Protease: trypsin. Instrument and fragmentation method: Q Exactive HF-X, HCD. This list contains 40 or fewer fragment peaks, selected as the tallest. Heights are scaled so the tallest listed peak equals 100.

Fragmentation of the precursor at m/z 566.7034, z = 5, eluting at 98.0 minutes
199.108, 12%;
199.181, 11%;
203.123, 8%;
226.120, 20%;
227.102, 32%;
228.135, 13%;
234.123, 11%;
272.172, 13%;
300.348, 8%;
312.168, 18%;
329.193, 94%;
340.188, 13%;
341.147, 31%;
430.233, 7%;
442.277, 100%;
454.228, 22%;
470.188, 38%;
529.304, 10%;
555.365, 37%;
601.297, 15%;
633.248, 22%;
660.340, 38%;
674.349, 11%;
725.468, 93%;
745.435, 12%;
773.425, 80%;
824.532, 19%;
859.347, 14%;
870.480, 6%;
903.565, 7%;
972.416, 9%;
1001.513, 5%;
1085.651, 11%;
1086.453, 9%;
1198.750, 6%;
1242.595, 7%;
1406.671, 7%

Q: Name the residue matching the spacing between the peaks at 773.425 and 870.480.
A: The distance between the peaks is 97.055, which fits the residue mass of proline (P), 97.053.

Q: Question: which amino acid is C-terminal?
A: Arginine (R)

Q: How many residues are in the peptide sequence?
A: Residues: 25.

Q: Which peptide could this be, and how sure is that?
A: VSDKVMIPQDEYPEINFVGLLIGPR, 0.99

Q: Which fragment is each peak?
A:
m/z 199.108: internal-PE-28
m/z 226.120: internal-PQ
m/z 227.102: internal-PE
m/z 228.135: internal-IN
m/z 272.172: y2
m/z 312.168: y3-17
m/z 329.193: y3
m/z 340.188: internal-PEI
m/z 341.147: internal-PQD
m/z 430.233: b4
m/z 442.277: y4
m/z 454.228: internal-IPQD
m/z 470.188: internal-PQDE
m/z 529.304: b5
m/z 555.365: y5
m/z 601.297: internal-PEINF
m/z 660.340: b6
m/z 725.468: y7
m/z 773.425: b7
m/z 824.532: y8
m/z 870.480: b8
m/z 1085.651: y10
m/z 1198.750: y11
m/z 1242.595: b11

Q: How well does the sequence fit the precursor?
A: The mass error is +0.8 ppm, as the calculated m/z is 566.7029.

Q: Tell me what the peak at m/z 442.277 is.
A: mz=442.277; ion=y4; description=the last 4 residues (IGPR), charge 1+

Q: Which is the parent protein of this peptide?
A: Splicing factor 1 (Sf1, Q64213), residues 136 to 160.